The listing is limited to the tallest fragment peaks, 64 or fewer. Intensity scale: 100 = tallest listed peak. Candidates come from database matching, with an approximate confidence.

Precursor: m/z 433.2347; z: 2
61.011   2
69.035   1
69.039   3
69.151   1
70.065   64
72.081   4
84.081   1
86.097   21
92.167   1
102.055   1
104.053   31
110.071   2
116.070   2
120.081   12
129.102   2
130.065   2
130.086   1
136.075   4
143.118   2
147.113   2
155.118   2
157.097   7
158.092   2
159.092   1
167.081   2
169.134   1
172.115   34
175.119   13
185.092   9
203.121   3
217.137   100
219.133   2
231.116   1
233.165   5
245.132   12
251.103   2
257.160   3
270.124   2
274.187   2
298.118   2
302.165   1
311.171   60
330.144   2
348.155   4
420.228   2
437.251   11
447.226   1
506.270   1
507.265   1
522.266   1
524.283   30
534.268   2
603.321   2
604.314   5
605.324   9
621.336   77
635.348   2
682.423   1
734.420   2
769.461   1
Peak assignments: 175.119 y1 | 274.187 y2 | 437.251 y3 | 524.283 y4 | 621.336 y5 | 311.171 y5++ | 734.420 y6 | 245.132 b2 | 158.092 y1-NH3 | 257.160 y2-NH3 | 420.228 y3-NH3 | 506.270 y4-H2O | 603.321 y5-H2O | 604.314 y5-NH3 | 302.165 y5-H2O++ | 217.137 a2 | 157.097 internal PS-CO | 167.081 internal PS-H2O | 185.092 internal PS | 251.103 internal SY | 330.144 internal PSY-H2O | 348.155 internal PSY | 447.226 internal PSYV | 70.065 immonium P | 72.081 immonium V | 86.097 immonium L/I | 104.053 immonium M | 136.075 immonium Y
Match: MLPSYVR, probability 0.99
PTMs: none; Chemical formula: C39H64N10O10S; Monoisotopic mass: 864.4528 Da; Precursor error: +2.4 ppm; Intensity explained: 81%; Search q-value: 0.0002; Protein's organism: Mus musculus; Observed mass: 864.455 Da

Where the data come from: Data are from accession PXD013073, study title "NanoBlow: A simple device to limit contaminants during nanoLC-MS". Sample from Mus musculus. The sample: material: brain tryptic digest; dose: 500 ng peptide injected. Proteins were subjected to digestion with trypsin. For these measurements the instrument was Q Exactive and fragmentation was done by HCD.